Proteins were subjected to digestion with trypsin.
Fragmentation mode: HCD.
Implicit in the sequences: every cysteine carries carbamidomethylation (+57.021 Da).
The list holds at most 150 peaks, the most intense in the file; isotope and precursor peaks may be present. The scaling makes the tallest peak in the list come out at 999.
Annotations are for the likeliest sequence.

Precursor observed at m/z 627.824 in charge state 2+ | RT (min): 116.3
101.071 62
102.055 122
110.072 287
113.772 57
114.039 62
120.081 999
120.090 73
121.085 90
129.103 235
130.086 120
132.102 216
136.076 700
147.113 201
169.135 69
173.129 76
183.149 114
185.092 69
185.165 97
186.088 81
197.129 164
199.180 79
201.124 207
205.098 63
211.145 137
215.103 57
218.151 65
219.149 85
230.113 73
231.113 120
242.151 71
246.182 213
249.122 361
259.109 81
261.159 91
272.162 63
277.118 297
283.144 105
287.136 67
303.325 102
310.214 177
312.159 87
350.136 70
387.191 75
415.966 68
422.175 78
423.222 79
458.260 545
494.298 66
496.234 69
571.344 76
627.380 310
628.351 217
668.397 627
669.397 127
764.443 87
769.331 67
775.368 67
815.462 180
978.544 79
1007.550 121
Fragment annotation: 147.11 [y1 +K], 246.18 [y2 +V], 458.26 [y4 +PD], 571.34 [y5 +L], 668.40 [y6 +P], 815.46 [y7 +F], 277.12 [b2 +EF], 129.10 [y1-H2O], 130.09 [y1-NH3], 259.11 [b2-H2O], 422.18 [b3-H2O], 102.06 [a1], 249.12 [a2], 183.15 [PL-CO internal], 211.15 [PL internal], 215.10 [DV internal], 423.22 [PLPD internal], 120.08 [imm F], 136.08 [imm Y], 121.09 [imm F iso1], 669.40 [y6 iso1]
Best match: EFYFPLPDVK
Certainty: secure
Other possibilities: nothing close
Modifications: none
Formula: C63H87N11O16
Explained intensity: 57%
Backbone bonds with an ion: 7 of 9
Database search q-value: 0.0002
Neutral mass: 1253.633 Da
Residues the ladder does not order: E1-F2, P7-D8